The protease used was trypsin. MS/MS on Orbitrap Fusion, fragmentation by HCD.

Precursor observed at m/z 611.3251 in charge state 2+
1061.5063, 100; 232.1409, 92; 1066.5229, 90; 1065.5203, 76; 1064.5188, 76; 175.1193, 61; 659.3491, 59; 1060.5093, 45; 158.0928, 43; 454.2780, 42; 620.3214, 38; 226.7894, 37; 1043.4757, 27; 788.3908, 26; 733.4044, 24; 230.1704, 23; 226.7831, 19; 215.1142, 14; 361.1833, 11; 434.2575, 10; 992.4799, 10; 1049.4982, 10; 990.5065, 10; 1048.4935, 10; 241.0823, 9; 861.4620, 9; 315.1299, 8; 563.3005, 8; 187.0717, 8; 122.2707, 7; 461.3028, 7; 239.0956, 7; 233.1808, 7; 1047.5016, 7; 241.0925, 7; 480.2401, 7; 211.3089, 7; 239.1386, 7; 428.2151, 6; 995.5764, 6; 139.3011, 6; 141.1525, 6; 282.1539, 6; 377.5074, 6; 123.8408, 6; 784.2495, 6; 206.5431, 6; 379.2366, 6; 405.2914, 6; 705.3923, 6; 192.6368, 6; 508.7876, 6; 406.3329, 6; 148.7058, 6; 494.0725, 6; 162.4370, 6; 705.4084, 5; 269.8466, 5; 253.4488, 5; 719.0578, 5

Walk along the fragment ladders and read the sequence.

The precursor at m/z 611.3251 with charge 2+ has a neutral mass of 1220.636 Da.

The y ions, taken from the C-terminus, build up from water plus a proton (19.018):
y1 175.1193: +156.1015 = R
y2 232.1409: +57.0216 = G
y3 361.1833: +129.0424 = E
y? 659.3491: +298.1658 = an open gap
y? 788.3908: +129.0417 = E
Delta (MH+ - last y): 433.25 = E with the terminal +304.21

Stepping through the b ions from the N-terminus, beginning from a proton (1.007):
b1 434.2575: +433.2502 = E with the terminal +304.21
b2 563.3005: +129.0430 = E
b3 620.3214: +57.0209 = G
b4 733.4044: +113.0830 = L/I
b5 861.4620: +128.0576 = Q
b6 990.5065: +129.0445 = E
Difference between MH+ less water and the last b ion: 213.13 = a gap that may be G + R, or N + V (this step gives no order)

With a calculated mass of 1220.632 Da, (tmtpro)-EEGLQEGR is the matched peptide. The masses do not tell L from I, so that choice is not read from the ladders.

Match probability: 99%
Ions assigned:
158.09	y1-NH3
175.12	y1
215.11	y2-NH3
232.14	y2
315.13	QEG internal
361.18	y3
428.22	EGLQ internal
434.26	b1
563.30	b2
620.32	b3
659.35	y6
705.41	a4
733.40	b4
788.39	y7
861.46	b5
990.51	b6